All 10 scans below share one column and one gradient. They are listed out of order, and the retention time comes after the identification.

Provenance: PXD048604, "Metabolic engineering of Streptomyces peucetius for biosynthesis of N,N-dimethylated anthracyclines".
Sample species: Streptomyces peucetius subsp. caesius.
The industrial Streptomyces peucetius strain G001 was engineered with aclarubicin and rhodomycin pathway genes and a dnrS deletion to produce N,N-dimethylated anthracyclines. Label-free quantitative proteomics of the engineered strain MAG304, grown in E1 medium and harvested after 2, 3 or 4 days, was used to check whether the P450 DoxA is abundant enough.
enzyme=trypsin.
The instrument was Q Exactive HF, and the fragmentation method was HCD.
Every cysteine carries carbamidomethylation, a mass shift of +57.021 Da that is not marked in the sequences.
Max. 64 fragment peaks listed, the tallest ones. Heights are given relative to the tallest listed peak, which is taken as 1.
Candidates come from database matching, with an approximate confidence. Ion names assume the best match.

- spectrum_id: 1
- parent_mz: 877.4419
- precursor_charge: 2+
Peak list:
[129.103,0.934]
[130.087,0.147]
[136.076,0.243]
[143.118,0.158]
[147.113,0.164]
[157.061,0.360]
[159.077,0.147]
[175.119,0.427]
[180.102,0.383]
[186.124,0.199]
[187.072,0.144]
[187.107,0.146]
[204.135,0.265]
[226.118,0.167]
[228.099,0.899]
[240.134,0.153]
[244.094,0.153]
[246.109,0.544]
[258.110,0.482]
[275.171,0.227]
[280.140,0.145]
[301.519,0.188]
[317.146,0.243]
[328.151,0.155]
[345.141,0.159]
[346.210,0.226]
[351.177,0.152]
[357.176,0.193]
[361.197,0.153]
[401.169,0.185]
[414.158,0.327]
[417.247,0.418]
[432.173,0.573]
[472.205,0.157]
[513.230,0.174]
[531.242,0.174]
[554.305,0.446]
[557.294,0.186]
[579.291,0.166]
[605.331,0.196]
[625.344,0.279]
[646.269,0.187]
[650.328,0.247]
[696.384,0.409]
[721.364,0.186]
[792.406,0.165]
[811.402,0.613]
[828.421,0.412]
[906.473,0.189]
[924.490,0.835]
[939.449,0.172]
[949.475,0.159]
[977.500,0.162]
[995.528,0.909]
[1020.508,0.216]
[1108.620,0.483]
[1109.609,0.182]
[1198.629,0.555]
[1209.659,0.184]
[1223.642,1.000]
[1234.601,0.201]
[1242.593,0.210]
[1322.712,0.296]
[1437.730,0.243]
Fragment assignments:
147.113,y1 +K
204.135,y2 +G
275.171,y3 +A
346.210,y4 +A
417.247,y5 +A
554.305,y6 +H
625.344,y7 +A
696.384,y8 +A
811.402,y9 +D
924.490,y10 +L
995.528,y11 +A
1108.620,y12 +L
1223.642,y13 +D
1322.712,y14 +V
1437.730,y15 +D
246.109,b3 +SSA
317.146,b4 +A
432.173,b5 +D
531.242,b6 +V
646.269,b7 +D
129.103,y1-H2O
130.087,y1-NH3
186.124,y2-H2O
187.107,y2-NH3
906.473,y10-H2O
157.061,b2-H2O
228.099,b3-H2O
414.158,b5-H2O
513.230,b6-H2O
159.077,int SA
187.072,int AD
258.110,int AAD
280.140,int AAH
345.141,int SAAD
351.177,int AAHA
357.176,int AADV
401.169,int ADVD
Likeliest peptide: SSAADVDLALDAAHAAAGK, 99%
Retention time: 46.2 min

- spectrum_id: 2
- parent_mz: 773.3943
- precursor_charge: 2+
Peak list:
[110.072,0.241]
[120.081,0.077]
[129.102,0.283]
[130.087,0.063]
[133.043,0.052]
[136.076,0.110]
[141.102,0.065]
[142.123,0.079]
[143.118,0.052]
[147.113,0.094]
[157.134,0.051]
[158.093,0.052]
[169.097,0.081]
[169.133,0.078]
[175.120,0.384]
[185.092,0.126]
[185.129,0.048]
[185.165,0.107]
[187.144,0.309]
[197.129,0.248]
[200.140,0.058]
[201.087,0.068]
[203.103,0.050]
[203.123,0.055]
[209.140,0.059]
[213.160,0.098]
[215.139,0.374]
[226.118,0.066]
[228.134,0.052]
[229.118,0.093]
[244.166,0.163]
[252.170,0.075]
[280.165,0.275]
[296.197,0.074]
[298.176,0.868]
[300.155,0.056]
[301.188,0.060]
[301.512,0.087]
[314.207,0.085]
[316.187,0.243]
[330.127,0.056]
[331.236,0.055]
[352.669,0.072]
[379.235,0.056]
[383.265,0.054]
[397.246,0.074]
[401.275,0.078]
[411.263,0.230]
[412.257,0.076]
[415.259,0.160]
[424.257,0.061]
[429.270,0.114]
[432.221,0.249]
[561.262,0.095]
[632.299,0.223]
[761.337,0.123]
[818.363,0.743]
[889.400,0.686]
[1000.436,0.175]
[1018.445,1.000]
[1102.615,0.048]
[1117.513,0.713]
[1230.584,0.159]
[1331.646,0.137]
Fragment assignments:
175.120,y1 +R
432.221,y4 +GAE
561.262,y5 +E
632.299,y6 +A
761.337,y7 +E
818.363,y8 +G
889.400,y9 +A
1018.445,y10 +E
1117.513,y11 +V
1230.584,y12 +L
1331.646,y13 +T
215.139,b2 +IT
316.187,b3 +T
429.270,b4 +L
158.093,y1-NH3
1000.436,y10-H2O
197.129,b2-H2O
298.176,b3-H2O
411.263,b4-H2O
187.144,a2
401.275,a4
185.092,int TT-H2O
185.165,int LV-CO
201.087,int EA
203.103,int TT
213.160,int LV
229.118,int VE
296.197,int TLV-H2O
300.155,int VEA
314.207,int TLV
330.127,int EAE
Likeliest peptide: ITTLVEAGEAEGAER, 99%
Retention time: 35.8 min

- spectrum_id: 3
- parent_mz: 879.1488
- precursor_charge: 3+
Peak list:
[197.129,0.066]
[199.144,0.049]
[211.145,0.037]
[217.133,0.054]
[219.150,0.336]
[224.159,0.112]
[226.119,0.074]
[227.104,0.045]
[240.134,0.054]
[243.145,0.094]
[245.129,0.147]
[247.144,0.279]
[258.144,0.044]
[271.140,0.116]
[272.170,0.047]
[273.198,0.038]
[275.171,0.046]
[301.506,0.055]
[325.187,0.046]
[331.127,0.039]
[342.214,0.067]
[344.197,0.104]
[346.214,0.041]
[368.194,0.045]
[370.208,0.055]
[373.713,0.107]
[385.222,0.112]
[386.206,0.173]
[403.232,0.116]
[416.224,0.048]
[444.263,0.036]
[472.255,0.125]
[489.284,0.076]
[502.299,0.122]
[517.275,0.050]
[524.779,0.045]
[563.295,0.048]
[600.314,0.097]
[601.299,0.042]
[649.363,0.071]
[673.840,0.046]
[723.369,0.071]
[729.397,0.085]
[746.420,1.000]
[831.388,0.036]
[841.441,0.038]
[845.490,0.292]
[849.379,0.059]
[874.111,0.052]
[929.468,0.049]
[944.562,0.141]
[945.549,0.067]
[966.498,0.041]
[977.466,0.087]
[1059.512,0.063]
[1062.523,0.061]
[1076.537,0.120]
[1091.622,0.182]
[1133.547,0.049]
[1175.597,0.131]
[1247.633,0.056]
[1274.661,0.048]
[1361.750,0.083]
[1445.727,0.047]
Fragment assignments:
275.171,y2 +QK
403.232,y3 +Q
502.299,y4 +V
649.363,y5 +F
325.187,y5++
746.420,y6 +P
373.713,y6++
845.490,y7 +V
944.562,y8 +V
1091.622,y9 +F
1361.750,y13
247.144,b2 +VF
849.379,b8
977.466,b9 +K
1076.537,b10 +V
1175.597,b11 +V
1274.661,b12 +V
1445.727,b15 +GGG
723.369,b15++
258.144,y2-NH3
385.222,y3-H2O
386.206,y3-NH3
729.397,y6-NH3
1059.512,b10-NH3
219.150,a2
197.129,int VP
199.144,int VV
217.133,int PF-CO
245.129,int PF
271.140,int VGGG
331.127,int TDN
344.197,int VPF
346.214,int VFV
472.255,int PFVQ
600.314,int PFVQQ
Likeliest peptide: VFTDNSGQKVVVGGGVFVVPFVQQK, 99%
Retention time: 60.6 min

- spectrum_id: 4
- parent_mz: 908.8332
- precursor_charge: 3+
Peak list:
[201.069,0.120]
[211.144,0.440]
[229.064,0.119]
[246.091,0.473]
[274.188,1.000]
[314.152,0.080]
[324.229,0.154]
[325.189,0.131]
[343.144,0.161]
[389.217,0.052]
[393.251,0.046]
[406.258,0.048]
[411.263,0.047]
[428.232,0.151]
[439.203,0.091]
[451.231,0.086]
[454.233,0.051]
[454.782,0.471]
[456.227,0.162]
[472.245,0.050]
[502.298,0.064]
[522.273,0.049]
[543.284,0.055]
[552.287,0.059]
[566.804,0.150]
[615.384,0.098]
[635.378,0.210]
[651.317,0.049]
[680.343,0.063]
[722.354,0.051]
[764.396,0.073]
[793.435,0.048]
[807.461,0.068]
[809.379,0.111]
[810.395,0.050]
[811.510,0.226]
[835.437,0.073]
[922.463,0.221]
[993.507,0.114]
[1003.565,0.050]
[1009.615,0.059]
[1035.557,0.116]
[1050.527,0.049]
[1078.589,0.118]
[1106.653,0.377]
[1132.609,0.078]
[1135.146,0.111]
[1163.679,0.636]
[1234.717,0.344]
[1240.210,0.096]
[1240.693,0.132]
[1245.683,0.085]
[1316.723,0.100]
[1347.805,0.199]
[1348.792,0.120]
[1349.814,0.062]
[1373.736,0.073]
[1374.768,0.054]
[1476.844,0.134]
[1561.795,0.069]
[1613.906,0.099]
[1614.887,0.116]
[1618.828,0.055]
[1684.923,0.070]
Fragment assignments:
274.188,y2 +VR
389.217,y3 +D
502.298,y4 +L
615.384,y5 +L
811.510,y7 +PV
406.258,y7++
454.782,y8++ +P
1009.615,y9 +T
1106.653,y10 +P
1163.679,y11 +G
1234.717,y12 +A
1347.805,y13 +L
1476.844,y14 +E
1613.906,y15 +H
807.461,y15++
1684.923,y16 +A
1078.589,y21++
1135.146,y22++ +I
1240.210,y24++ +PI
246.091,b2 +MN
343.144,b3 +P
456.227,b4 +I
1561.795,b15
1618.828,b16 +G
229.064,b2-NH3
439.203,b4-NH3
552.287,b5-NH3
680.343,b13-H2O++
428.232,a4
211.144,int PI
324.229,int PII
325.189,int NPI
411.263,int PIIS
451.231,int ELAH
635.378,int PPVLLD
Likeliest peptide: MNPIISAAELAHELAGPTPPVLLDVR, 99%
Retention time: 67.4 min

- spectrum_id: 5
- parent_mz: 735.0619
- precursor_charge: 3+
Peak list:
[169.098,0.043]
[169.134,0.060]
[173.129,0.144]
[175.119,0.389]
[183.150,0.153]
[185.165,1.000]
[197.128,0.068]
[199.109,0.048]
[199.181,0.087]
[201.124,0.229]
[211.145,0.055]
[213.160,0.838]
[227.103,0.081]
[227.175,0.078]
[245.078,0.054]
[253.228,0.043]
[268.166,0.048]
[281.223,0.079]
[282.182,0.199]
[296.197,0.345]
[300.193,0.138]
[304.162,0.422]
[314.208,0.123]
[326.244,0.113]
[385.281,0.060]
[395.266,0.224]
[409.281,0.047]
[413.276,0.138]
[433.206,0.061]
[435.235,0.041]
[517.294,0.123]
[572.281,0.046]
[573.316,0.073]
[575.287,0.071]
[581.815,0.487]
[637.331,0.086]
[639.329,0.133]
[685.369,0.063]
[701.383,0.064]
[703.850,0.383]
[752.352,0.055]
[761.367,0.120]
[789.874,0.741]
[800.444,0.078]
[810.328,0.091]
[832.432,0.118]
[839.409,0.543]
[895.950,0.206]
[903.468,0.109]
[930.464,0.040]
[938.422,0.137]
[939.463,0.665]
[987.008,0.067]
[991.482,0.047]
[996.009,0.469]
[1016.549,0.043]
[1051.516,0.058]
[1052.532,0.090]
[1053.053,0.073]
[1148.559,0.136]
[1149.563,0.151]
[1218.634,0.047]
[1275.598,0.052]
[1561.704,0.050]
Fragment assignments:
175.119,y1 +R
304.162,y2 +E
433.206,y3 +E
517.294,y8++
581.815,y9++ +E
639.329,y10++ +D
703.850,y11++ +E
761.367,y12++ +D
789.874,y13++ +G
839.409,y14++ +V
895.950,y15++ +L
939.463,y16++ +S
996.009,y17++ +L
213.160,b2 +VL
326.244,b3 +L
413.276,b4 +S
572.281,y4-NH3
685.369,y5-NH3
832.432,y6-NH3
903.468,y7-NH3
1016.549,y8-NH3
752.352,y12-H2O++
1561.704,y13-NH3
930.464,y16-H2O++
987.008,y17-H2O++
395.266,b4-H2O
185.165,a2
385.281,a4
173.129,int LS-CO
199.181,int LL-CO
201.124,int LS
227.175,int LL
245.078,int DE
282.182,int SLV-H2O
296.197,int LLS-H2O
300.193,int SLV
314.208,int LLS
Likeliest peptide: VLLSLVGDEDELAFLREER, 99%
Retention time: 64.1 min

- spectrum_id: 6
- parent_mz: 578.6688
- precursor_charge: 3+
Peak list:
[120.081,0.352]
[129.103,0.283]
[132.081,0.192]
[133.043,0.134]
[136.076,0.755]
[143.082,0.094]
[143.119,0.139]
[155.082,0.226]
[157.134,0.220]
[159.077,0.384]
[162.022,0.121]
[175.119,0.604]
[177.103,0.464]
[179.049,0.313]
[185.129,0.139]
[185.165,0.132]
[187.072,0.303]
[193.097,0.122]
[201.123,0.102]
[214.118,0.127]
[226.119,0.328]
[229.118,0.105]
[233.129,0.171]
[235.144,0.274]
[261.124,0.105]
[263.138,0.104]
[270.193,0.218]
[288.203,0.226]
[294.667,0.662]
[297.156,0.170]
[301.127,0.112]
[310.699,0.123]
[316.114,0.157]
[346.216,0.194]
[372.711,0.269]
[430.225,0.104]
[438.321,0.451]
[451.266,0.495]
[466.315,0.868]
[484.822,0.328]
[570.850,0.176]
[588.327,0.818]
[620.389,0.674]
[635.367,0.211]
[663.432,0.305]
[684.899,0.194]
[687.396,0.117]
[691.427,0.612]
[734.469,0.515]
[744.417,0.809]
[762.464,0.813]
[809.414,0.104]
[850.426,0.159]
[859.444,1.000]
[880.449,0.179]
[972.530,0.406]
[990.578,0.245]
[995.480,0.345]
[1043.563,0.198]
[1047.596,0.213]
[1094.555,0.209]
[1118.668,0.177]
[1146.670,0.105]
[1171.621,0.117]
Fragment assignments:
175.119,y1 +R
288.203,y2 +L
451.266,y3 +Y
588.327,y4 +H
294.667,y4++
687.396,y5 +V
744.417,y6 +G
372.711,y6++
859.444,y7 +D
430.225,y7++
972.530,y8 +L
1043.563,y9 +A
1171.621,y11 +GA
270.193,b2 +RL
466.315,b4 +PV
620.389,b6 +PG
310.699,b6++
691.427,b7 +A
346.216,b7++
762.464,b8 +A
990.578,b10 +LD
1047.596,b11 +G
1146.670,b12 +V
438.321,a4
663.432,a7
734.469,a8
1118.668,a12
143.082,int AA
155.082,int PG
157.134,int AL-CO
185.129,int AL
201.123,int LD-CO
226.119,int PGA
229.118,int LD
297.156,int PGAA
301.127,int HY
136.076,Y immonium
Likeliest peptide: RLPVPGAALDGVHYLR, 99%
Retention time: 46.1 min

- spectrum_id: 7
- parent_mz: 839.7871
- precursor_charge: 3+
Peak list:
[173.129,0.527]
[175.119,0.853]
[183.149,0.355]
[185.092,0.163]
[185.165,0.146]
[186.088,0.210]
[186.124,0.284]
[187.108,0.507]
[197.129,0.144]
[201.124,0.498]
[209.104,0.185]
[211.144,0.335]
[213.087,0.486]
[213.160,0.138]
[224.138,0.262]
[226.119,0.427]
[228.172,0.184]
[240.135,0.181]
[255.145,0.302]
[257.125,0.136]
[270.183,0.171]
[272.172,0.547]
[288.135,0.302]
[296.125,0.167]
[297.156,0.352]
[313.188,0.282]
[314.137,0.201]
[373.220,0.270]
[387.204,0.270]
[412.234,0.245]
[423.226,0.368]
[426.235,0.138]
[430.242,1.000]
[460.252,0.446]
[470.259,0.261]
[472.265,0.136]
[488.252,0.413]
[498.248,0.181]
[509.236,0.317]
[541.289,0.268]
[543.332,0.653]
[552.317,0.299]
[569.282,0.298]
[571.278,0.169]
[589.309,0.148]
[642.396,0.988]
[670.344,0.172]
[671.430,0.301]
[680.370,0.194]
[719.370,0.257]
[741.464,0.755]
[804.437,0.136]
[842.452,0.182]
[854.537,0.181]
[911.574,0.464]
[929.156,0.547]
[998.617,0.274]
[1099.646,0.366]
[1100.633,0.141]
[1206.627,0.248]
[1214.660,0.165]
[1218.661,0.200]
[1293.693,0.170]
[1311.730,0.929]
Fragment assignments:
175.119,y1 +R
272.172,y2 +P
373.220,y3 +T
430.242,y4 +G
543.332,y5 +L
642.396,y6 +V
741.464,y7 +V
911.574,y9 +GL
1099.646,y11 +TS
1311.730,y13 +PD
804.437,y17++
201.124,b2 +TV
387.204,b3 +W
488.252,b4 +T
1206.627,b12
255.145,y2-NH3
412.234,y4-H2O
313.188,y6-NH3++
680.370,b6-H2O
173.129,a2
183.149,int PL-CO
185.092,int PD-CO
185.165,int LV-CO
211.144,int PL
213.087,int PD
213.160,int LV
226.119,int PGA
240.135,int AAP
270.183,int GLV
288.135,int WT
296.125,int PDT-H2O
297.156,int PGAA
314.137,int PDT
423.226,int PLPD
509.236,int PDPGAA
571.278,int PDTSGL
Likeliest peptide: TVWTPLPDPGAAPDTSGLVVLGTPR, 99%
Retention time: 64.6 min

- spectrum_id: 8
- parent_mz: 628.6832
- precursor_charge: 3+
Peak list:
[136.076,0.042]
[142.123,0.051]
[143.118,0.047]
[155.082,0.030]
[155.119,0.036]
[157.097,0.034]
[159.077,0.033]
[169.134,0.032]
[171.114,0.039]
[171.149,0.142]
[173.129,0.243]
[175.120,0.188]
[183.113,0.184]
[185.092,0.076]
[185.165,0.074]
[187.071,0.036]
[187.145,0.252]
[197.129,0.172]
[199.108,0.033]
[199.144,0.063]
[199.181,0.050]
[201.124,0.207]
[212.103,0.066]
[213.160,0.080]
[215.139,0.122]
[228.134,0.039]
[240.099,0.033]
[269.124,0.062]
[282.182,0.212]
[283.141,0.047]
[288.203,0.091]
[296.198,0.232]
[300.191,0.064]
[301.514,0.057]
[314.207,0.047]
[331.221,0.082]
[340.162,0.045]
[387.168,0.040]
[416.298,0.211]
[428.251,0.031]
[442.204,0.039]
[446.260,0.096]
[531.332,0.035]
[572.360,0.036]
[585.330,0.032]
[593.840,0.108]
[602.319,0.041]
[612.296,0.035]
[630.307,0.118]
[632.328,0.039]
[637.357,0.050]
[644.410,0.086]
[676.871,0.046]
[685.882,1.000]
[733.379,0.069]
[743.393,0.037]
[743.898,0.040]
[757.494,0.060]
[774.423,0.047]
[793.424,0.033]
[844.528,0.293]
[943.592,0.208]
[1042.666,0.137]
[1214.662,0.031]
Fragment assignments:
175.120,y1 +R
331.221,y2 +R
593.840,y10++
637.357,y11++ +S
685.882,y12++ +P
743.393,y13++ +D
201.124,b2 +VT
300.191,b3 +V
774.423,y6-NH3
585.330,y10-NH3++
676.871,y12-H2O++
183.113,b2-H2O
282.182,b3-H2O
173.129,a2
283.141,int PNA
743.898,y13++ M+1
Likeliest peptide: VTVVDPSPNALFALERR, 99%
Retention time: 54.1 min

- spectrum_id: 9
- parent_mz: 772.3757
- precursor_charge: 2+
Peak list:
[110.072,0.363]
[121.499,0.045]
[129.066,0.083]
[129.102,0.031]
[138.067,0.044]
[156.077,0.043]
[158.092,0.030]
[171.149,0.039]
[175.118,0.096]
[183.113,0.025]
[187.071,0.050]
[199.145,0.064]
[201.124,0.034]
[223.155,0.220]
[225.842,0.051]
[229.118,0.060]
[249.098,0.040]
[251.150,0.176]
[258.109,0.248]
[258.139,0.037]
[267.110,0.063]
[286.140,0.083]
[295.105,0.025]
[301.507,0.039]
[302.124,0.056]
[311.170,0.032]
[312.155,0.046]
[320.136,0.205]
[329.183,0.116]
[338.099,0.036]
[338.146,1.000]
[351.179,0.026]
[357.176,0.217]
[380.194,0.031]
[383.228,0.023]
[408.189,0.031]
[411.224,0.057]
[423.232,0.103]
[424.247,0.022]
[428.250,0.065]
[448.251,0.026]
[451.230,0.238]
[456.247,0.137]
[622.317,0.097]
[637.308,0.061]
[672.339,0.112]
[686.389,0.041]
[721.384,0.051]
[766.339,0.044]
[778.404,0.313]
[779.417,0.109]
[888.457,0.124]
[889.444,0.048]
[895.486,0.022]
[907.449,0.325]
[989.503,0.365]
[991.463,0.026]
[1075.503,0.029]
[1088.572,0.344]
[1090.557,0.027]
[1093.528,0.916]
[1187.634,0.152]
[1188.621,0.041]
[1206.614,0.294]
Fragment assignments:
175.118,y1 +R
448.251,y4 +ATT
622.317,y6 +SS
721.384,y7 +V
778.404,y8 +G
907.449,y9 +E
1093.528,y10 +W
1206.614,y11 +I
672.339,y12++ +H
338.146,b3 +AEH
451.230,b4 +I
637.308,b5 +W
158.092,y1-NH3
889.444,y9-H2O
320.136,b3-H2O
991.463,b9-H2O
423.232,a4
187.071,int EG
223.155,int HI-CO
249.098,int EH-H2O
251.150,int HI
267.110,int EH
286.140,int EGV
380.194,int EHI
110.072,H immonium
Likeliest peptide: AEHIWEGVSSATTR, 90%
Retention time: 33.8 min

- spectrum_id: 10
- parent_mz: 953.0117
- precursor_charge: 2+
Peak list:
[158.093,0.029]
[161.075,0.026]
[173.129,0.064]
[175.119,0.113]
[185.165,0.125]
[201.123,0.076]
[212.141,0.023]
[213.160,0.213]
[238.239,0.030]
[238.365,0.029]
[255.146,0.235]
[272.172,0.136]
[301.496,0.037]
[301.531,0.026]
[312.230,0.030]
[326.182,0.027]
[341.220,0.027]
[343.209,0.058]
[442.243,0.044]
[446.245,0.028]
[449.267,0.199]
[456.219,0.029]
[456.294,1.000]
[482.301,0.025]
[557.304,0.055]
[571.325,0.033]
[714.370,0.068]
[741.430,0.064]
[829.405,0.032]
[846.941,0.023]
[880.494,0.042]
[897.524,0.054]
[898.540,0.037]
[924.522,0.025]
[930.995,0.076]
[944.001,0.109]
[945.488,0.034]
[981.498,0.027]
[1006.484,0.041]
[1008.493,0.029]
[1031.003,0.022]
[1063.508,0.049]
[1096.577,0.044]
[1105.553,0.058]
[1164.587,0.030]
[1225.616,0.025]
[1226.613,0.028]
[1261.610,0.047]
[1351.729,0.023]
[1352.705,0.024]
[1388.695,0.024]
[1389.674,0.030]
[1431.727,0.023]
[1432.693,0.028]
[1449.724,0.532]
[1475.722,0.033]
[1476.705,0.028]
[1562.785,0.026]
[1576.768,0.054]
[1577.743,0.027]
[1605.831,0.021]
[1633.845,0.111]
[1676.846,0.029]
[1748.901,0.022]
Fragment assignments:
175.119,y1 +R
272.172,y2 +P
343.209,y3 +A
456.294,y4 +L
571.325,y5 +D
741.430,y7 +GI
897.524,y8 +R
449.267,y8++
557.304,y10++ +TD
213.160,b2 +LV
312.230,b3 +V
1008.493,b9
1164.587,b10 +R
1449.724,b13 +GID
1633.845,b15 +LA
158.093,y1-NH3
255.146,y2-NH3
326.182,y3-NH3
880.494,y8-NH3
1096.577,y10-NH3
1225.616,y11-NH3
1388.695,y12-NH3
1475.722,y13-NH3
1576.768,y14-NH3
482.301,b5-H2O
1432.693,b13-NH3
185.165,a2
944.001,prec-H2O++
173.129,int VT-CO
201.123,int VT
442.243,int DRGI
1226.613,y11-NH3 M+1
Likeliest peptide: LVVTSYETDRGIDLAPR, 99%
Retention time: 43.6 min